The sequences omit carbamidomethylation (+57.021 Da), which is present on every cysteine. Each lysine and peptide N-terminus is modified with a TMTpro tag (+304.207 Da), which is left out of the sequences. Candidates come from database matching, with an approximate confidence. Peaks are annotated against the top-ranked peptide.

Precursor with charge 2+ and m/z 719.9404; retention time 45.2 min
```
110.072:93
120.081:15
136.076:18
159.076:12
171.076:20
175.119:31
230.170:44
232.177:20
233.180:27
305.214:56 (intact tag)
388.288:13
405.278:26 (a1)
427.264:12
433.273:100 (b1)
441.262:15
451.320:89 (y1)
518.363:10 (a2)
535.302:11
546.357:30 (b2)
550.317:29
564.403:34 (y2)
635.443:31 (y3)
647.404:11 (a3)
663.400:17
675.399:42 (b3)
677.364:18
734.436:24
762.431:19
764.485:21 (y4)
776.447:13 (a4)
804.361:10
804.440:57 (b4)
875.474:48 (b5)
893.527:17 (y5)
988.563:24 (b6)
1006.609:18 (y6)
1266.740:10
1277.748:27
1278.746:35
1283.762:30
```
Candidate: QLEEALK - 99%
Elemental formula: C52[13C]14H113N11[15N]4O19; Theoretical neutral mass: 1437.8688 Da; Error: -1.8 ppm; Matched intensity: 53%; Backbone bonds with an ion: 6 of 6; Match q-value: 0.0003; Order taken from the database: none

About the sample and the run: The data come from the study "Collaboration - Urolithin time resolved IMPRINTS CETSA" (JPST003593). Source species: Homo sapiens. HEK293 cells treated, heat-challenged (IMPRINTS-CETSA), soluble proteins digested, TMT16-labelled, pooled and fractionated offline; fractions analysed by LC-MS/MS on a Q Exactive. The sample: strain: HEK293; material: cells; fraction: 8. The digesting enzyme was trypsin. Recorded with HCD fragmentation (instrument: Q Exactive).